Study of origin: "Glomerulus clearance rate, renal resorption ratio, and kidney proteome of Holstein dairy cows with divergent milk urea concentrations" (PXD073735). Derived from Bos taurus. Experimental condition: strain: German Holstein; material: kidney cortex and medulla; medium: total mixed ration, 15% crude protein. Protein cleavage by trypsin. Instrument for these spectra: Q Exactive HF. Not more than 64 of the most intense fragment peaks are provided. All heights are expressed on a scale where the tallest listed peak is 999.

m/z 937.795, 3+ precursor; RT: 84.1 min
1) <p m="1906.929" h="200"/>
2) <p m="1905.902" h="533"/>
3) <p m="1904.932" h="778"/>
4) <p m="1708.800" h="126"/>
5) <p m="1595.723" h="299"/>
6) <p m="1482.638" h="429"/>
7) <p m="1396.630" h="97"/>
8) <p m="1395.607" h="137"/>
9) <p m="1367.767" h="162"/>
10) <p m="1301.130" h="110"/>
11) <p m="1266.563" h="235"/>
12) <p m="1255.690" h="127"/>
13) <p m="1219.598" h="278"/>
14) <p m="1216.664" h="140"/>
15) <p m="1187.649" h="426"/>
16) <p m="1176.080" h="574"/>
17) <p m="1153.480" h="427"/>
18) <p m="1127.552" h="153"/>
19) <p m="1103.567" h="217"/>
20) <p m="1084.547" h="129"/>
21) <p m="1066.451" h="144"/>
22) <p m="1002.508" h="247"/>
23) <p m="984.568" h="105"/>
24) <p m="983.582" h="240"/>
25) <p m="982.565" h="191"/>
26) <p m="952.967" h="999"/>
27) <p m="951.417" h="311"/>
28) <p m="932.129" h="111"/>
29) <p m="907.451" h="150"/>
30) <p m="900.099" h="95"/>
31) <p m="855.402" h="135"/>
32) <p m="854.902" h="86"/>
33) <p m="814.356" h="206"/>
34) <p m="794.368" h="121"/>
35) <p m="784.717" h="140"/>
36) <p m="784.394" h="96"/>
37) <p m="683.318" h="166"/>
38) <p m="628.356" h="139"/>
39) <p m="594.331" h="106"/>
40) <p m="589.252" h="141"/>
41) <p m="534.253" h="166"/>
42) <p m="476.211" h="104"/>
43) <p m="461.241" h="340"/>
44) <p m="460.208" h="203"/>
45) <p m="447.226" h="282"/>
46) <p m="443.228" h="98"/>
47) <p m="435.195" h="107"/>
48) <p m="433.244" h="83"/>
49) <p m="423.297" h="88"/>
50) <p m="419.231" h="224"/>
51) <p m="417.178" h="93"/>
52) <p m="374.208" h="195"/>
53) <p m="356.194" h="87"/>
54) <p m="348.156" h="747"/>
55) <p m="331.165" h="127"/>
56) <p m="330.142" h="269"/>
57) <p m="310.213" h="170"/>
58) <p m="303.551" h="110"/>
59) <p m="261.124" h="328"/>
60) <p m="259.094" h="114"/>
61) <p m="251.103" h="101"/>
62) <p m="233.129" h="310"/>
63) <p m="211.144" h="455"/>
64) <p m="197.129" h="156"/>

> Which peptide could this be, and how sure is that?
#1 LPYSPSYVPVILSELSDHMTFMER: very high, 99%

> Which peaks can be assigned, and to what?
197.129 internal VP, 211.144 b(2), 233.129 internal PY-CO, 251.103 internal YS, 261.124 internal PY, 310.213 internal PVI, 348.156 internal PYS, 356.194 b(3)-H2O, 374.208 b(3), 423.297 internal PVIL, 433.244 a(4), 443.228 b(4)-H2O, 447.226 internal PSYV, 461.241 b(4), 476.211 y(7) 2+, 683.318 y(5), 814.356 y(6), 854.902 y(14) 2+, 855.402 y(14) 2+ iso1, 900.099 y(23) 3+, 907.451 b(8), 932.129 precursor-NH3 3+, 951.417 y(7), 952.967 y(16) 2+, 1002.508 y(17) 2+, 1066.451 y(8), 1103.567 b(10), 1127.552 y(19) 2+, 1153.480 y(9), 1176.080 y(20) 2+, 1216.664 b(11), 1219.598 y(21) 2+, 1266.563 y(10), 1301.130 y(22) 2+, 1395.607 y(11), 1482.638 y(12), 1595.723 y(13), 1708.800 y(14), 1904.932 y(16)